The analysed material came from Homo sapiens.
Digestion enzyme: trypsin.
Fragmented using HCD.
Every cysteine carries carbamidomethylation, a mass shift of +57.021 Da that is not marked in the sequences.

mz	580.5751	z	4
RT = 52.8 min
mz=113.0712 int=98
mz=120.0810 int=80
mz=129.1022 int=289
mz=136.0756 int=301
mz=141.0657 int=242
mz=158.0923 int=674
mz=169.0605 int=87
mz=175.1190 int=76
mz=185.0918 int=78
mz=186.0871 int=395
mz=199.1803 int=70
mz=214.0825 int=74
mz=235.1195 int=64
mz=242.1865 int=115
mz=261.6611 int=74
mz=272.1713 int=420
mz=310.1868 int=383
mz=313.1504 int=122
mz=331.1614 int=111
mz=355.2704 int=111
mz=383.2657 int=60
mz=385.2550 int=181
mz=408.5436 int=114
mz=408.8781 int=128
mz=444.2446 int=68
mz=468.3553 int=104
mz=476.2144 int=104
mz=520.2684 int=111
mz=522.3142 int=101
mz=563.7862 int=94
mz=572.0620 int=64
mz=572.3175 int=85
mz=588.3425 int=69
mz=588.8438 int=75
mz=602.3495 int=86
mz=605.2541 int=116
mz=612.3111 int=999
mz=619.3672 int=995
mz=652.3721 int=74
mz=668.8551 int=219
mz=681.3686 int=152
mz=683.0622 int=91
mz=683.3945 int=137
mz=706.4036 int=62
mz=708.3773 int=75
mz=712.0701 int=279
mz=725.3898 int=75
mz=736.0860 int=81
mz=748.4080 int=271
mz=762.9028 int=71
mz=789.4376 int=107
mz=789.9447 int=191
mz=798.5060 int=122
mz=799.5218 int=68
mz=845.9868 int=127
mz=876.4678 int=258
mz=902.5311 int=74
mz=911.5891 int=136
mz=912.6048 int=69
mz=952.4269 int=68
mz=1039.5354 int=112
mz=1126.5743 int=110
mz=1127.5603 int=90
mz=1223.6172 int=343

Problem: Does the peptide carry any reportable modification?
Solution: None.

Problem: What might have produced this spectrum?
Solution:
* NASGSVILKILPSYQEPHLPR (secure, 99%)

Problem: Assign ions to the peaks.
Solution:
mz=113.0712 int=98 n/a
mz=120.0810 int=80 n/a
mz=129.1022 int=289 n/a
mz=136.0756 int=301 Y immonium
mz=141.0657 int=242 n/a
mz=158.0923 int=674 a2
mz=169.0605 int=87 b2-NH3
mz=175.1190 int=76 y1
mz=185.0918 int=78 int(PS)
mz=186.0871 int=395 b2
mz=199.1803 int=70 n/a
mz=214.0825 int=74 n/a
mz=235.1195 int=64 int(PH)
mz=242.1865 int=115 int(LK)
mz=261.6611 int=74 y4++
mz=272.1713 int=420 y2
mz=310.1868 int=383 y5++
mz=313.1504 int=122 n/a
mz=331.1614 int=111 int(SGSV)
mz=355.2704 int=111 int(ILK)
mz=383.2657 int=60 n/a
mz=385.2550 int=181 y3
mz=408.5436 int=114 y10+++
mz=408.8781 int=128 y10+++ M+1
mz=444.2446 int=68 n/a
mz=468.3553 int=104 int(ILKI)
mz=476.2144 int=104 int(PSYQ)
mz=520.2684 int=111 y8++
mz=522.3142 int=101 y4
mz=563.7862 int=94 y9++
mz=572.0620 int=64 n/a
mz=572.3175 int=85 n/a
mz=588.3425 int=69 n/a
mz=588.8438 int=75 n/a
mz=602.3495 int=86 n/a
mz=605.2541 int=116 int(PSYQE)
mz=612.3111 int=999 y10++
mz=619.3672 int=995 y5
mz=652.3721 int=74 n/a
mz=668.8551 int=219 y11++
mz=681.3686 int=152 n/a
mz=683.0622 int=91 y18+++
mz=683.3945 int=137 y18+++ M+1
mz=706.4036 int=62 n/a
mz=708.3773 int=75 n/a
mz=712.0701 int=279 y19+++
mz=725.3898 int=75 y12++
mz=736.0860 int=81 n/a
mz=748.4080 int=271 y6
mz=762.9028 int=71 n/a
mz=789.4376 int=107 y13++
mz=789.9447 int=191 y13++ M+1
mz=798.5060 int=122 n/a
mz=799.5218 int=68 n/a
mz=845.9868 int=127 y14++
mz=876.4678 int=258 y7
mz=902.5311 int=74 y15++
mz=911.5891 int=136 n/a
mz=912.6048 int=69 n/a
mz=952.4269 int=68 n/a
mz=1039.5354 int=112 y8
mz=1126.5743 int=110 y9
mz=1127.5603 int=90 n/a
mz=1223.6172 int=343 y10